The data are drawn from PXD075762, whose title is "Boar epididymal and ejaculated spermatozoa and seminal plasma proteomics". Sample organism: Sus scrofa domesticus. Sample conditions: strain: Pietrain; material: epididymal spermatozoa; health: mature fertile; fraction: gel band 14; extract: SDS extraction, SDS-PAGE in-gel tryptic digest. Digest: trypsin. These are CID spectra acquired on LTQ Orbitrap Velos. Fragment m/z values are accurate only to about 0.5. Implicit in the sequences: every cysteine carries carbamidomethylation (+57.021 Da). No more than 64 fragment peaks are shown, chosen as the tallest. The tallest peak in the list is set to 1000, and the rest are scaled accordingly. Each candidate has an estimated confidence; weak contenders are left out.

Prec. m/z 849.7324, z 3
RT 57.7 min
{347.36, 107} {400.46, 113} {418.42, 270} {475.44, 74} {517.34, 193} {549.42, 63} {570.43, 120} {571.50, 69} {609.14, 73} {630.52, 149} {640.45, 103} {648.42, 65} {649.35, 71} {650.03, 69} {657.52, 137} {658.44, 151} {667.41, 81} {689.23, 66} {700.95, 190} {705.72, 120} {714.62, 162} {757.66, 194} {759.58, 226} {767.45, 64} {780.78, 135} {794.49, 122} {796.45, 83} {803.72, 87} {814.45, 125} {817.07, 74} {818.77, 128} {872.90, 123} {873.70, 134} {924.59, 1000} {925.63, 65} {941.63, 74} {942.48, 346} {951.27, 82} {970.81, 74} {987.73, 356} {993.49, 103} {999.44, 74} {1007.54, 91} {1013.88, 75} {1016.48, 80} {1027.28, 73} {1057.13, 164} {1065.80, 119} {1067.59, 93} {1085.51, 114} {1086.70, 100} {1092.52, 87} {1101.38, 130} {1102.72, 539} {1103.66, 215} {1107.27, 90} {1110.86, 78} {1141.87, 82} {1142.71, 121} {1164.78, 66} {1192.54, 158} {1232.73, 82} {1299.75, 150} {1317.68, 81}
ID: ETHPMAFQCETLDNNEIVATVK
Conf.: 0.99
Modified residues: only the fixed ones | Elemental formula: C108H171N29O38S2 | Theoretical neutral mass: 2546.1781 Da | Mass error: -1.1 ppm | Matched intensity: 57% | Cleavages seen: 11 of 21 | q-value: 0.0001 | Taxon: Sus scrofa | Measured neutral mass: 2546.175 Da | Order taken from the database: E1-A6, C9-L12, T20-K22
What each peak is: 347.36 y3+; 418.42 y4+; 517.34 y5+; 630.52 y6+; 649.35 b6-H2O+; 650.03 y12-H2O++; 667.41 b6+; 714.62 b12-H2O++ or y13-H2O++; 759.58 y7+; 794.49 y14-H2O++; 796.45 b7-H2O+; 803.72 y14++; 814.45 b7+; 873.70 y8+; 924.59 b8-H2O+; 925.63 b8-H2O+ M+1; 942.48 b8+; 987.73 y9+; 1065.80 b18++; 1085.51 b9-NH3+; 1101.38 b19++; 1102.72 y10+; 1103.66 y10+ M+1; 1142.71 b20-H2O++; 1299.75 y12-NH3+